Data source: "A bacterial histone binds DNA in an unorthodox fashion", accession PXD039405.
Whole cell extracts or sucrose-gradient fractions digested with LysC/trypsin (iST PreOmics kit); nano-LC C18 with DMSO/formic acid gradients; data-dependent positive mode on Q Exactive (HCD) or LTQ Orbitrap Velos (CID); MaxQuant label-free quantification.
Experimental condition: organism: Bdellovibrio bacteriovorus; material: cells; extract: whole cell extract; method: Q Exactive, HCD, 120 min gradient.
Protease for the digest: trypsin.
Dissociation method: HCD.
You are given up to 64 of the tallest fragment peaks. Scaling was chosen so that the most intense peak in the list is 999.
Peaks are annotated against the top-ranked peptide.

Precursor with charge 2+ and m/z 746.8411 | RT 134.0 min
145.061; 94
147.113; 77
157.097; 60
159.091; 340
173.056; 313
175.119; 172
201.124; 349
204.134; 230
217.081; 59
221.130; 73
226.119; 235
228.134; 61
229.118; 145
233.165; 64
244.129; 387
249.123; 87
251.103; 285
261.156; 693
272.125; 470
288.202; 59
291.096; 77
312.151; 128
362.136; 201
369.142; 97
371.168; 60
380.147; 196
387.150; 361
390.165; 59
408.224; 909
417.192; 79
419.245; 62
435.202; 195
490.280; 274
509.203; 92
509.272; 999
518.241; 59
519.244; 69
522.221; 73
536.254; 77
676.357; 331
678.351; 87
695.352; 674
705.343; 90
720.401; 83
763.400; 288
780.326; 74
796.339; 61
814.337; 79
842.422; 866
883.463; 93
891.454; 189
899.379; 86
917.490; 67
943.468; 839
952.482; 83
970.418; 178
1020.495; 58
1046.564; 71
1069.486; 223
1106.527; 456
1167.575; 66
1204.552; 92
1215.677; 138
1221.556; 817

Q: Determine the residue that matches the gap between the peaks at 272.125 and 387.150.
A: Peak-to-peak difference 115.025; matches aspartate (D), residue mass 115.027.

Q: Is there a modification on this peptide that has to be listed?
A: None to report.

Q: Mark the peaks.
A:
145.061 a2
147.113 y1
157.097 internal-GV
159.091 imm W
173.056 b2
204.134 y2
221.130 internal-TF-CO
244.129 a3
249.123 internal-TF
261.156 y3
272.125 b3
362.136 internal-DYT-H2O
369.142 b4-H2O
380.147 internal-DYT
387.150 b4
408.224 y4
417.192 internal-TFW-H2O
435.202 internal-TFW
509.272 y5
536.254 internal-TFWT
695.352 y6
780.326 b7-H2O
842.422 y7
943.468 y8
1106.527 y9
1221.556 y10

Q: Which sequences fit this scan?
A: DGVDYTFWTFGGK (confident)

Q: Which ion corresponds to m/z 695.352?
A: Ion: y6. m/z: 695.352. Corresponds to the last 6 residues (WTFGGK), charge 1+.

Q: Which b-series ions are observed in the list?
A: b2, b3 and b4.